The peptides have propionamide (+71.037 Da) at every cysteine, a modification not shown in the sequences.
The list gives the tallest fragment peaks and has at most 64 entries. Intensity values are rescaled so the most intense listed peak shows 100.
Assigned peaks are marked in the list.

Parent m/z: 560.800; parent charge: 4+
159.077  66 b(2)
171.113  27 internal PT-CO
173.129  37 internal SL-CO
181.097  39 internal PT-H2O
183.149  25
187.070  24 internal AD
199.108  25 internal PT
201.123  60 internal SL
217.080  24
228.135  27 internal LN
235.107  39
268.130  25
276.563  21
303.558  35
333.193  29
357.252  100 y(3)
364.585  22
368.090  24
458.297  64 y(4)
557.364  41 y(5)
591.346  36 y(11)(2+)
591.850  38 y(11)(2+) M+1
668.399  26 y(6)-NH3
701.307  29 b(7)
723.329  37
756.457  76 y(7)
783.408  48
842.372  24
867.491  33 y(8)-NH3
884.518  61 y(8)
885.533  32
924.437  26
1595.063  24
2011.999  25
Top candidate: SAADELNASLSPTVQAQVTPIK
Certainty: strong
Theoretical neutral mass: 2239.1696 Da
Explained intensity: 64%
Source protein: Peroxisomal trans-2-enoyl-CoA reductase (PECR, A0AAA9TJG9)
Taxon: Bos taurus
Residues the ladder does not order: S1-A2, A3-N7, A8-S11, P12-V14, A16-Q17, P20-K22

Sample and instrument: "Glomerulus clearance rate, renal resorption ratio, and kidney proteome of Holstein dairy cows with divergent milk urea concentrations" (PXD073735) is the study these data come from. The sample material stems from Bos taurus. Cleavage enzyme: trypsin. Spectra were acquired on Q Exactive HF.